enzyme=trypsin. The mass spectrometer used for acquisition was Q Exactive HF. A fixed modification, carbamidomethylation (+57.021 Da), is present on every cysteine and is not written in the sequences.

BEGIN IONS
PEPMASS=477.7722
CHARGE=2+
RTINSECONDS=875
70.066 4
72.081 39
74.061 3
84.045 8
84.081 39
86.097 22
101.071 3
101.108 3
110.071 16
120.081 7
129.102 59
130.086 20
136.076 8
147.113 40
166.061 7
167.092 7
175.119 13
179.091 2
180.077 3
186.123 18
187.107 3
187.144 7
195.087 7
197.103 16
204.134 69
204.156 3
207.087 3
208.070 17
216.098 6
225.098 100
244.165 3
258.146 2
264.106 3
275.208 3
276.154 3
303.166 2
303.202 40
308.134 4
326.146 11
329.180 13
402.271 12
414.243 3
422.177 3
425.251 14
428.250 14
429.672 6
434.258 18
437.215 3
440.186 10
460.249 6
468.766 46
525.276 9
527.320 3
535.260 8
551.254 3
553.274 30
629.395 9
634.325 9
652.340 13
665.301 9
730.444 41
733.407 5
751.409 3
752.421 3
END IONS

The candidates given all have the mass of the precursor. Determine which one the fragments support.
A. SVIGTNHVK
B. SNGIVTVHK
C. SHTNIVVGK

The answer is C, SHTNIVVGK. Totals of matched b and y ions: 3 for A, 2 for B and 13 for C.

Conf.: 0.99
Identified fragments:
- y1, 147.113
- y2, 204.134
- y3, 303.202
- y4, 402.271
- y6, 629.395
- y7, 730.444
- y8^2+, 434.258
- b2, 225.098
- b3, 326.146
- b4, 440.186
- b5, 553.274
- b6, 652.340
- b7, 751.409
- y1-18, 129.102
- y1-17, 130.086
- y2-18, 186.123
- y2-17, 187.107
- y8-18^2+, 425.251
- b2-18, 207.087
- b3-18, 308.134
- b4-18, 422.177
- b5-18, 535.260
- b6-18, 634.325
- a2, 197.103
- a5, 525.276
- parent-18^2+, 468.766
- internal TN, 216.098
- internal TNI, 329.180
- internal TNIV, 428.250
- V immonium, 72.081
- T immonium, 74.061
- K-17 immonium, 84.081
- L/I immonium, 86.097
- K immonium, 101.108
- H immonium, 110.071